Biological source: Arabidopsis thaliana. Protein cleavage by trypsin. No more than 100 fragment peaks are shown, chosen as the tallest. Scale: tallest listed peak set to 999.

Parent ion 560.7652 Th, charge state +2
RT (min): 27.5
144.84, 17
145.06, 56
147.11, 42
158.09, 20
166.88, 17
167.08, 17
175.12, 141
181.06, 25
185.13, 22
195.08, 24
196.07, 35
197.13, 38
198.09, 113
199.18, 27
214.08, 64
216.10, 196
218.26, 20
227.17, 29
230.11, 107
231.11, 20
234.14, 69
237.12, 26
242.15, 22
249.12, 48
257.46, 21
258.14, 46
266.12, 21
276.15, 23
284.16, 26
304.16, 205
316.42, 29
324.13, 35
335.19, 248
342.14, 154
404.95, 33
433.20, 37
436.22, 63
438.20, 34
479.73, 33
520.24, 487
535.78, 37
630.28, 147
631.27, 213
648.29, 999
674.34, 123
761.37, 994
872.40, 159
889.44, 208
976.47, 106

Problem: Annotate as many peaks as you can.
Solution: b2+ = 145.06 | y1-NH3+ = 158.09 | y1+ = 175.12 | SQ-H2O internal = 198.09 | b3-H2O+ = 214.08 | SQ internal = 216.10 | QI internal = 242.15 | y2+ = 304.16 | b4-H2O+ = 342.14 | y3+ = 433.20 | y7-H2O++ = 436.22 | y8-H2O++ = 479.73 | y4+ = 520.24 | y5-H2O+ = 630.28 | y5-NH3+ = 631.27 | y5+ = 648.29 | y6+ = 761.37 | y7-NH3+ = 872.40 | y7+ = 889.44 | y8+ = 976.47

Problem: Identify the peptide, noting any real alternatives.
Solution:
  GSSQIQSEER (confidence 0.99)